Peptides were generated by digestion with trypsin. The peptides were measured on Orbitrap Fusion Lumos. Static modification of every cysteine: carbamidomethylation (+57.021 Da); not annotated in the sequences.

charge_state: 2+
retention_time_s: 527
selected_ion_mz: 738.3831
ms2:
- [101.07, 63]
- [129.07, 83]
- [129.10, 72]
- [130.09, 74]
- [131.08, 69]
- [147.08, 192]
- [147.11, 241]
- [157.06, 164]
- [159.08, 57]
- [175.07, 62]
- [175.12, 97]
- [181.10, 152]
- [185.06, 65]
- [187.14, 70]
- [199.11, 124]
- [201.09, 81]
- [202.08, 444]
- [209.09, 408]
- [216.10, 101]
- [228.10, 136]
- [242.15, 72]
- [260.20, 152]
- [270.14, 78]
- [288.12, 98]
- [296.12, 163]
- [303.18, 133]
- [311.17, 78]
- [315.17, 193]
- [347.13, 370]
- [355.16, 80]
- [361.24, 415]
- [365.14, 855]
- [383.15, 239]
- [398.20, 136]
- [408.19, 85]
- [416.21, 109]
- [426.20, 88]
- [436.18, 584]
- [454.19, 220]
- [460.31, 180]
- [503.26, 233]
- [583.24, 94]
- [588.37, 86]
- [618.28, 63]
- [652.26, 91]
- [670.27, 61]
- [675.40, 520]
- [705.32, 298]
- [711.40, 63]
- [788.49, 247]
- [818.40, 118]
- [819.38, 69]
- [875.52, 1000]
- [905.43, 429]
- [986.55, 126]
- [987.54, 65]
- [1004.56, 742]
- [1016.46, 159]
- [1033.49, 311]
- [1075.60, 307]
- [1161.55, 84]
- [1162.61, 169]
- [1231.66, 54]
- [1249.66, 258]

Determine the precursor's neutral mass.
Mass (neutral) 1474.752 Da, computed as (m/z − 1.00728) × 2.

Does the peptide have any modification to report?
No reportable modification.

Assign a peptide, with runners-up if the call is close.
1. EPSSAESISQVTIK: 99%

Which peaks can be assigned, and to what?
* 875.52 = y8
* 1004.56 = y9
* 675.40 = y6
* 361.24 = y3
* 209.09 = b2-18
* 1075.60 = y10
* 1249.66 = y12
* 788.49 = y7
* 147.11 = y1
* 383.15 = b4-18
* 454.19 = b5-18
* 315.17 = int(SQV)
* 147.08 = int(SS-28)
* 460.31 = y4
* 157.06 = int(SS-18)
* 296.12 = b3-18
* 1016.46 = b10
* 260.20 = y2
* 986.55 = y9-18
* 199.11 = a2
* 416.21 = int(SISQ)
* 216.10 = int(SQ)
* 288.12 = int(SAE)
* 583.24 = b6-18
* 588.37 = y5
* 201.09 = int(AE)
* 130.09 = y1-17
* 129.10 = y1-18
* 131.08 = int(SA-28)
* 987.54 = y9-17
* 101.07 = immonium Q
* 175.07 = int(SS)
* 670.27 = b7-18
* 159.08 = int(SA)
* 1231.66 = y12-18

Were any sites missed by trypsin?
No missed cleavages.

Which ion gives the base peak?
That peak, m/z 875.52, is y8: the last 8 residues (SISQVTIK), charge 1+.

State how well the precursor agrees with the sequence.
A theoretical m/z of 738.3830 puts the error at +0.1 ppm.

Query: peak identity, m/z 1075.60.
The ion at m/z 1075.60 is y10, corresponding to the last 10 residues (AESISQVTIK), charge 1+.